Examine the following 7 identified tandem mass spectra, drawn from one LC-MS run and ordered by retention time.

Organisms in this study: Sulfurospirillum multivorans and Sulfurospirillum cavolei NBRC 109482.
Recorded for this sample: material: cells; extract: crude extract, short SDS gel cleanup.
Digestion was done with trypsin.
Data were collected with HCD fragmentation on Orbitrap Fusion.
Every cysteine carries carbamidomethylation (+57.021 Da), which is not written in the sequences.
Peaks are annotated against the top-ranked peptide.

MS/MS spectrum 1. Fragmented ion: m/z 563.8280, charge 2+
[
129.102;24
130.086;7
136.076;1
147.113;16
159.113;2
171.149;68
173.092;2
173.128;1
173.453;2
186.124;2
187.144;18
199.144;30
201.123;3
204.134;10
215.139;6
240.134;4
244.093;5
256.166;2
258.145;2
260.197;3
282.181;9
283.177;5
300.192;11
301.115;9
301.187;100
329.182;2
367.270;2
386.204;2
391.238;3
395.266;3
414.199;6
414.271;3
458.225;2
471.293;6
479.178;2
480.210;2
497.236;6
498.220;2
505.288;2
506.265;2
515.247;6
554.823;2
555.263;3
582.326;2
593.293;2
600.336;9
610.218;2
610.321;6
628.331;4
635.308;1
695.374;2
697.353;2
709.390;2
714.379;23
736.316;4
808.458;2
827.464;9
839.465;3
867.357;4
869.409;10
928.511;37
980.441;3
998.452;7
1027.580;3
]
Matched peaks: y1-H2O at 129.102, y1-NH3 at 130.086, y1 at 147.113, a2 at 171.149, int(VT-CO) at 173.128, y2-H2O at 186.124, int(TI-CO) at 187.144, b2 at 199.144, int(VT) at 201.123, y2 at 204.134, int(TI) at 215.139, int(NE) at 244.093, b3-H2O at 282.181, y3-H2O at 283.177, b3 at 300.192, int(NEG) at 301.115, y3 at 301.187, int(TIN) at 329.182, b4-H2O at 395.266, int(INEG) at 414.199, y4 at 414.271, int(TINE) at 458.225, y5 at 471.293, y10-H2O^2 at 505.288, precursor-H2O^2 at 554.823, y6-H2O at 582.326, y6 at 600.336, b7-H2O at 695.374, y7-NH3 at 697.353, y7 at 714.379, b8-H2O at 808.458, y8 at 827.464, y9 at 928.511, y10 at 1027.580
Proposed peptide: VVTINEGIPGK 0.99
Modifications: none | Molecular formula: C50H87N13O16 | Bonds covered: 10 of 10 | Precursor neutral mass: 1125.641 Da
Likely co-fragmented peptide: KESFEDMIK (2+), giving b2 at 258.145, y2 at 260.197, y3 at 391.238, y4 at 506.265, y5 at 635.308, b6 at 736.316, b7 at 867.357, y7 at 869.409, b8 at 980.441, y8 at 998.452

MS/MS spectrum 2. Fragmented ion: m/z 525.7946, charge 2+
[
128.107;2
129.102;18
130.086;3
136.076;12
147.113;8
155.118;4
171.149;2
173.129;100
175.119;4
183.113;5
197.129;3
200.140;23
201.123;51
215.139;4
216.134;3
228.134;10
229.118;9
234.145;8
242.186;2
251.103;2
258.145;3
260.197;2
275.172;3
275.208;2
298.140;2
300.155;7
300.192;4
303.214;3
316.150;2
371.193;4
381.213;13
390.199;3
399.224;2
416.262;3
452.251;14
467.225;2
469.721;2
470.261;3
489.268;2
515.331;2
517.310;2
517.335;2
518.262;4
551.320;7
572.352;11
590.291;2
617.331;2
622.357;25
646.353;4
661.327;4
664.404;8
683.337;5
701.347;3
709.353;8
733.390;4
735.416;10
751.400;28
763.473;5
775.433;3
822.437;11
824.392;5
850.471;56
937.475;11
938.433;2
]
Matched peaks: y1-H2O at 129.102, y1-NH3 at 130.086, y1 at 147.113, a2 at 173.129, b2-H2O at 183.113, b2 at 201.123, y2-H2O at 216.134, int(VE) at 229.118, y2 at 234.145, int(VEA) at 300.155, b3 at 300.192, int(EAVA) at 371.193, y3 at 381.213, int(VVEA) at 399.224, y4 at 452.251, y5 at 551.320, y6 at 622.357, y7-H2O at 733.390, y7 at 751.400, y8 at 850.471
Proposed peptide: TVVEAVAFSK 0.99
Modifications: none | Molecular formula: C48H79N11O15 | Bonds covered: 8 of 9 | Precursor neutral mass: 1049.575 Da
Likely co-fragmented peptide: NIIGYVDQK (2+), giving b2 at 228.134, y2 at 275.172, y3 at 390.199, y4 at 489.268, y6 at 709.353, y7 at 822.437

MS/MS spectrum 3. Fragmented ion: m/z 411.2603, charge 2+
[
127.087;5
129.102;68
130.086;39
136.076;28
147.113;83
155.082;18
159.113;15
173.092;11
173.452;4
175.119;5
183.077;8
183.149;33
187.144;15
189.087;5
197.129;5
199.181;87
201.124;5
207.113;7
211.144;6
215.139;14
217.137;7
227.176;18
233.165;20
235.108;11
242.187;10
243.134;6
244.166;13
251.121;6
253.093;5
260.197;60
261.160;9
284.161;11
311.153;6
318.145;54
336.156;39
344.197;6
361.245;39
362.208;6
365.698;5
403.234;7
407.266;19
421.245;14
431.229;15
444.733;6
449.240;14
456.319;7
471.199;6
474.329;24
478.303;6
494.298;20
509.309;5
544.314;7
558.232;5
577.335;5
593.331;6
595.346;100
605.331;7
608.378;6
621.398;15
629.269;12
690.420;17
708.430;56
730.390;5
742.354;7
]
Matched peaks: y1-H2O at 129.102, y1-NH3 at 130.086, y1 at 147.113, int(LT-CO) at 187.144, int(TS) at 189.087, int(LT-H2O) at 197.129, a2 at 199.181, int(SF-CO) at 207.113, int(LT) at 215.139, b2 at 227.176, int(FI-CO) at 233.165, int(SF) at 235.108, y2-H2O at 242.187, y2 at 260.197, int(FI) at 261.160, int(TSF-H2O) at 318.145, int(TSF) at 336.156, y3 at 407.266, int(LTSF) at 449.240, y4 at 494.298, b5-H2O at 544.314, y5-H2O at 577.335, y5 at 595.346, y6-H2O at 690.420, y6 at 708.430
Proposed peptide: ILTSFIK 0.99
Modifications: none | Molecular formula: C40H68N8O10 | Bonds covered: 6 of 6 | Precursor neutral mass: 820.506 Da

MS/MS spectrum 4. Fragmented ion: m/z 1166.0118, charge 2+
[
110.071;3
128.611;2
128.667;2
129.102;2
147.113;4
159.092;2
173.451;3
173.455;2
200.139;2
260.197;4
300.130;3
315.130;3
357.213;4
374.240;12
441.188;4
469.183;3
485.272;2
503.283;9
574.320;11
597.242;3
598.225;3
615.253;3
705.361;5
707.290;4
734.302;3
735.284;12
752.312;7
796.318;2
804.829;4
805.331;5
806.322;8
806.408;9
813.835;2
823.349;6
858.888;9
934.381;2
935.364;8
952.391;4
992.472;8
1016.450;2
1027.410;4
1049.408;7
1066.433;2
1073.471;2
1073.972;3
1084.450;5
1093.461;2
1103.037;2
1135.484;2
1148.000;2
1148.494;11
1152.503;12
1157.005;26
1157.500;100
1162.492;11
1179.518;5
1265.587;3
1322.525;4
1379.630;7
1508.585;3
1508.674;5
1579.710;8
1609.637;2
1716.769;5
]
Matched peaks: immonium H at 110.071, y1-H2O at 129.102, y1 at 147.113, immonium W at 159.092, y2 at 260.197, b3 at 300.130, int(AEN) at 315.130, y3-NH3 at 357.213, y3 at 374.240, b4-NH3 at 469.183, y4-H2O at 485.272, y4 at 503.283, y5 at 574.320, b5-H2O at 597.242, b5-NH3 at 598.225, b5 at 615.253, y6 at 705.361, b6-H2O at 734.302, b6-NH3 at 735.284, b6 at 752.312, b14-H2O^2 at 804.829, b7-H2O at 805.331, b7-NH3 at 806.322, y7 at 806.408, b14^2 at 813.835, b7 at 823.349, y15^2 at 858.888, b8-H2O at 934.381, b8-NH3 at 935.364, b8 at 952.391, y9 at 992.472, y17^2 at 1016.450, b18-H2O^2 at 1027.410, b9-NH3 at 1049.408, b9 at 1066.433, y18^2 at 1073.471, y18^2+i at 1073.972, b19-NH3^2 at 1084.450, y19-NH3^2 at 1093.461, y10-NH3 at 1135.484, y10 at 1152.503, precursor-H2O^2 at 1157.005, precursor-NH3^2 at 1157.500, b10-NH3 at 1162.492, b10 at 1179.518, y11 at 1265.587, b11-NH3 at 1322.525, y12 at 1379.630, b13-NH3 at 1508.585, y13 at 1508.674, y14 at 1579.710, b14-NH3 at 1609.637, y15 at 1716.769
Proposed peptide: QGNWEHAENICGETMAENIK 0.99
Modifications: only the fixed ones | Molecular formula: C96H147N29O35S2 | Bonds covered: 16 of 19 | Precursor neutral mass: 2330.009 Da

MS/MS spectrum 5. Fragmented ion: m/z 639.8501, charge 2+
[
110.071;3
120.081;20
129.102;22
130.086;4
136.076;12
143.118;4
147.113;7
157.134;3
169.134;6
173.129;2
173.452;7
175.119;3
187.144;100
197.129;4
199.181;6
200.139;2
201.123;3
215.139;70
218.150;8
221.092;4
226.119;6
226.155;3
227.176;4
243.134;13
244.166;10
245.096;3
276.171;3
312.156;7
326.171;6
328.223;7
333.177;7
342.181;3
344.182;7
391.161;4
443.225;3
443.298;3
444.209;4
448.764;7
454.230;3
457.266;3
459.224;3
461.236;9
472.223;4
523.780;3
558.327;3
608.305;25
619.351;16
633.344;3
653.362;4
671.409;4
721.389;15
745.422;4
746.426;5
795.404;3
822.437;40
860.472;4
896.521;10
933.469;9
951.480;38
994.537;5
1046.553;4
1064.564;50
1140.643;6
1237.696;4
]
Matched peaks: immonium F at 120.081, y1-H2O at 129.102, y1-NH3 at 130.086, y1 at 147.113, a2 at 187.144, b2-H2O at 197.129, int(LL-CO) at 199.181, y2-H2O at 200.139, y2-NH3 at 201.123, b2 at 215.139, y2 at 218.150, int(LL) at 227.176, int(LE) at 243.134, int(LET-H2O) at 326.171, b3 at 328.223, y3 at 333.177, int(LET) at 344.182, int(FQD) at 391.161, y4-H2O at 443.225, y4-NH3 at 444.209, b4 at 457.266, y4 at 461.236, y9-H2O^2 at 523.780, y5 at 608.305, y6 at 721.389, y7 at 822.437, y8-H2O at 933.469, y8 at 951.480, y9-H2O at 1046.553, y9 at 1064.564
Proposed peptide: TLLETLFQDAK 0.99
Modifications: none | Molecular formula: C58H95N13O19 | Bonds covered: 9 of 10 | Precursor neutral mass: 1277.686 Da

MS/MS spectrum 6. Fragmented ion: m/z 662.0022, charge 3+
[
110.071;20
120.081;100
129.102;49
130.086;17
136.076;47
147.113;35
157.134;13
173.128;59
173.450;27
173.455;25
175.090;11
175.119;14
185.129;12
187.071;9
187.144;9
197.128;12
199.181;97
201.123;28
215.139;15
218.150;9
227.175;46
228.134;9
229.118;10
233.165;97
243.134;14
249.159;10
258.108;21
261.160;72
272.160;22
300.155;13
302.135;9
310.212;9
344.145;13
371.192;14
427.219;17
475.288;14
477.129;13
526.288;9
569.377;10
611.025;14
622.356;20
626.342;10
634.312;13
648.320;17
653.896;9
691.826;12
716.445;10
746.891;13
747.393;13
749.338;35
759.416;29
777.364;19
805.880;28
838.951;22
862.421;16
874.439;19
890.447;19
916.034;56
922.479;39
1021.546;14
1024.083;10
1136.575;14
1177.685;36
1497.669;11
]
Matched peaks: immonium H at 110.071, immonium F at 120.081, y1-H2O at 129.102, y1-NH3 at 130.086, immonium Y at 136.076, y1 at 147.113, int(LI-CO) at 199.181, y4-NH3^2 at 201.123, int(LI) at 227.175, int(ID) at 229.118, a2 at 233.165, b2 at 261.160, int(ASL) at 272.160, int(IDD) at 344.145, y5 at 475.288, int(DDMD) at 477.129, y6 at 622.356, y11^2 at 634.312, y12^2 at 691.826, y13^2 at 749.338, y7 at 759.416, y14^2 at 805.880, y15^2 at 862.421, y8 at 922.479, y9 at 1021.546, y10 at 1136.575, y13 at 1497.669
Proposed peptide: FLIIDDMDVYHFGASLK 0.99
Modifications: none | Molecular formula: C93H138N20O26S | Bonds covered: 12 of 16 | Precursor neutral mass: 1982.985 Da

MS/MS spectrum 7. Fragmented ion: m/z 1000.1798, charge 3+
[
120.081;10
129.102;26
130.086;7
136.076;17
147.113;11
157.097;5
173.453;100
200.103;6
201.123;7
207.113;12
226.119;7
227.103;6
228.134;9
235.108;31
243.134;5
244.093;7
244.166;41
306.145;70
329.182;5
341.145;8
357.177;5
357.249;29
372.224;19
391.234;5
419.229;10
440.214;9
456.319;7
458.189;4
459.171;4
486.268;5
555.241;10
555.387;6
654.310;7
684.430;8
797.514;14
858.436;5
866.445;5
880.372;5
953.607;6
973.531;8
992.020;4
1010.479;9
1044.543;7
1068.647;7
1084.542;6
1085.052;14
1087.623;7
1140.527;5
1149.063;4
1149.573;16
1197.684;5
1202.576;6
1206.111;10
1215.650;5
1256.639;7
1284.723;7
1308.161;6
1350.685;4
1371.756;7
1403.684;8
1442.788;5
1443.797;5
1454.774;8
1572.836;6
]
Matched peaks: immonium F at 120.081, y1-H2O at 129.102, y1-NH3 at 130.086, y1 at 147.113, a2 at 207.113, b2 at 235.108, y2 at 244.166, b3 at 306.145, int(PEN) at 341.145, int(ENI) at 357.177, y3 at 357.249, a4 at 391.234, b4 at 419.229, int(PENV) at 440.214, y4 at 456.319, int(ENVD) at 458.189, int(PENVD) at 555.241, y5 at 555.387, int(PENVDV) at 654.310, y6 at 684.430, y7 at 797.514, b8 at 858.436, y9 at 953.607
Proposed peptide: SFALPENVDVENIEASSENGVLEVVLPK 0.90
Modifications: none | Molecular formula: C132H212N32O47 | Bonds covered: 12 of 27 | Precursor neutral mass: 2997.518 Da